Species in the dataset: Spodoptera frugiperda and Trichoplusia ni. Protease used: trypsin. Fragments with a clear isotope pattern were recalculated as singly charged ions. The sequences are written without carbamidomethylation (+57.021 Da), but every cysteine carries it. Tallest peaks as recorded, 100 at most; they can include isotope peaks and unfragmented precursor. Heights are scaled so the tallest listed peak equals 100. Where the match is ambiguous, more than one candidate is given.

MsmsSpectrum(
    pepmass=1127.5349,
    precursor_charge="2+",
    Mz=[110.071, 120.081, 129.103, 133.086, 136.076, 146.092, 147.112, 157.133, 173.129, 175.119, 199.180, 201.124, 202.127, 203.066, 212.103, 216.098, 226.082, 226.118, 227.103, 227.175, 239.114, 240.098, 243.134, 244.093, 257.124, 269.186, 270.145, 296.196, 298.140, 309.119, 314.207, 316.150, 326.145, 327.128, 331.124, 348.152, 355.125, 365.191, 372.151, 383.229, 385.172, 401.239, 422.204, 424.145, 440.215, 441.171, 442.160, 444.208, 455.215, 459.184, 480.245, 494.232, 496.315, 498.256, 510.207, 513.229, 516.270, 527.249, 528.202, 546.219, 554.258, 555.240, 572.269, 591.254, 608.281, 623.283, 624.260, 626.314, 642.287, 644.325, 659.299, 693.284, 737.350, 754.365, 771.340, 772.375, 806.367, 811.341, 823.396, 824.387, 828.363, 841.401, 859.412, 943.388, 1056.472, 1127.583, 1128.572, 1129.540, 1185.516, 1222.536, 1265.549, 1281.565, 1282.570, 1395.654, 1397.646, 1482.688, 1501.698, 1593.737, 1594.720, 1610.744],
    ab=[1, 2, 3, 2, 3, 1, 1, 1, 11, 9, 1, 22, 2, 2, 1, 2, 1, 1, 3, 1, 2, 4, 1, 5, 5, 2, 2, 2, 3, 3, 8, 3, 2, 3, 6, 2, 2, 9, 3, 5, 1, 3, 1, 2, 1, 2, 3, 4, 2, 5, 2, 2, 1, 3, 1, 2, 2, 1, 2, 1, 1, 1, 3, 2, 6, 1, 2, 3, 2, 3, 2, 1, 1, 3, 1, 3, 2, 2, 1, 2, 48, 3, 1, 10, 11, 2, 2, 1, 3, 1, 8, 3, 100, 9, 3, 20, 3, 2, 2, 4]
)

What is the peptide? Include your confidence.
SLLSDQQSLPELDGYNEW[+3.9949]R, probability 90%

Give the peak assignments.
175.119 → y1
365.191 → y2
494.232 → y3
608.281 → y4
771.340 → y5
828.363 → y6
943.388 → y7
1056.472 → y8
1185.516 → y9
1282.570 → y10
1395.654 → y11
1482.688 → y12
1610.744 → y13
201.124 → b2
314.207 → b3
401.239 → b4
516.270 → b5
644.325 → b6
772.375 → b7
859.412 → b8
591.254 → y4-NH3
811.341 → y6-NH3
1265.549 → y10-NH3
296.196 → b3-H2O
383.229 → b4-H2O
498.256 → b5-H2O
626.314 → b6-H2O
754.365 → b7-H2O
841.401 → b8-H2O
173.129 → a2
199.180 → LL-CO internal
203.066 → SD internal
216.098 → QS internal
227.103 → PE internal
227.175 → LL internal
243.134 → EL internal
244.093 → DQ internal
257.124 → QQ internal
298.140 → LSD-H2O internal
316.150 → LSD internal
331.124 → SDQ internal
372.151 → DQQ internal
444.208 → LSDQ internal
455.215 → PELD internal
459.184 → SDQQ internal
136.076 → imm Y
202.127 → b2 M+1